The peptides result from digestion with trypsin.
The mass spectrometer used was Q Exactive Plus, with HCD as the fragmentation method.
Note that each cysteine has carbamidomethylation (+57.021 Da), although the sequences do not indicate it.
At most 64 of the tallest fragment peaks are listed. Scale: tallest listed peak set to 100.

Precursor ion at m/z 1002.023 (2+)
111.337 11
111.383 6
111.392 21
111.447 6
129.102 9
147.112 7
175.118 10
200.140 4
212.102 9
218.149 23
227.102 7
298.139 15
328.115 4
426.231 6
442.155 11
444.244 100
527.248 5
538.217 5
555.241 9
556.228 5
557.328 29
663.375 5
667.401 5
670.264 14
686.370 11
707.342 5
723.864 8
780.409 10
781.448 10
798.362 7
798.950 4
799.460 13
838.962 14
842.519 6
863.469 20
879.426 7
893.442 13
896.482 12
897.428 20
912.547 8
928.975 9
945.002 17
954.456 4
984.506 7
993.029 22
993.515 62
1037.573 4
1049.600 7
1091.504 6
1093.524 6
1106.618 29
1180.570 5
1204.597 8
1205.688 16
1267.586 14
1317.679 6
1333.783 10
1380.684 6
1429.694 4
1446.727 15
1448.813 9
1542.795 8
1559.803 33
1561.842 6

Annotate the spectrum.
147.112: y1 +K; 218.149: y2 +A; 444.244: y4 +PE; 557.328: y5 +L; 686.370: y6 +E; 799.460: y7 +L; 912.547: y8 +L; 1049.600: y9 +H; 1106.618: y10 +G; 1205.688: y11 +V; 1333.783: y12 +K; 667.401: y12++; 1448.813: y13 +D; 781.448: y14++ +L; 838.962: y15++ +D; 896.482: y16++ +D; 945.002: y17++ +P; 212.102: b2 +NP; 442.155: b4 +DD; 555.241: b5 +L; 670.264: b6 +D; 798.362: b7 +K; 897.428: b8 +V; 954.456: b9 +G; 1091.504: b10 +H; 1204.597: b11 +L; 1317.679: b12 +L; 1446.727: b13 +E; 723.864: b13++; 1559.803: b14 +L; 780.409: b14++; 893.442: b16++ +PE; 928.975: b17++ +A; 129.102: y1-H2O; 200.140: y2-H2O; 426.231: y4-H2O; 538.217: b5-NH3; 879.426: b8-H2O; 1429.694: b13-NH3; 1542.795: b14-NH3; 527.248: a5; 993.029: prec-H2O++; 993.515: prec-NH3++; 227.102: internal-PE; 298.139: internal-PEA; 328.115: internal-PDD; 556.228: internal-PDDLD

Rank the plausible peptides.
NPDDLDKVGHLLELPEAK
Certainty: firm, 99%

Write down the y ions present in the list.
y1, y2, y4, y5, y6, y7, y8, y9, y10, y11, y12, y13, y14, y15, y16 and y17.

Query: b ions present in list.
b2, b4, b5, b6, b7, b8, b9, b10, b11, b12, b13, b14, b16 and b17.

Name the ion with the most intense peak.
m/z 444.244: y4, the last 4 residues (PEAK), charge 1+.

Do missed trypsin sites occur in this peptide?
After K7; 1 in total.